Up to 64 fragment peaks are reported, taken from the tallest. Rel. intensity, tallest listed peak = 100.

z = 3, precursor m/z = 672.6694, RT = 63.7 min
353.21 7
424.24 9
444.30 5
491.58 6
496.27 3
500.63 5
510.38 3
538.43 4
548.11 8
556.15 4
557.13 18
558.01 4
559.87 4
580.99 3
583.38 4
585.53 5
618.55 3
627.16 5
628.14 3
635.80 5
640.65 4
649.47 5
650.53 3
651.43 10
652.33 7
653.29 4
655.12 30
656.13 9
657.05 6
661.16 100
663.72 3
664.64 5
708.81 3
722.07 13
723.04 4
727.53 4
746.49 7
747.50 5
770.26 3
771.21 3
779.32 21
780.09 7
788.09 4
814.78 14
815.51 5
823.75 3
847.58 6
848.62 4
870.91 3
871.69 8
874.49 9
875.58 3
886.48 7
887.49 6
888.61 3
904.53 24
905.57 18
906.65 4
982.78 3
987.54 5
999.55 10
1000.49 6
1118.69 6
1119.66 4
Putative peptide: EQLANIDTNLGTYSTTFK
Chance of being right: 99%
Mods: none | Chemical formula: C88H138N22O32 | Explained intensity: 34% | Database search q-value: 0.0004 | Precursor neutral mass: 2014.986 Da
Peak identities:
  496.27 y4
  583.38 y5
  746.49 y6
  847.58 y7
  904.53 y8
  788.09 y14++
  999.55 b9
  557.13 b10++
  886.48 y8-H2O
  722.07 y13-H2O++
  814.78 y15-H2O++
  651.43 b6-H2O
  424.24 b4-H2O or y7++
  779.32 y14-H2O++ or y14-NH3++
  848.62 y7 M+1
  905.57 y8 M+1
  1000.49 b9 M+1

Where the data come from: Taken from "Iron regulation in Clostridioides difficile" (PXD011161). The sample is from Clostridioides difficile 050-P50-2011. Recorded for this sample: material: cells (cytoplasmic proteome); genotype: wild type; treatment: high iron; dose: 15 µM iron; time: exponential growth phase; medium: Clostridium difficile minimal medium (CDMM). Protease: trypsin. Which instrument and fragmentation? LTQ Orbitrap Elite and CID. Fragment m/z values are accurate only to about 0.5.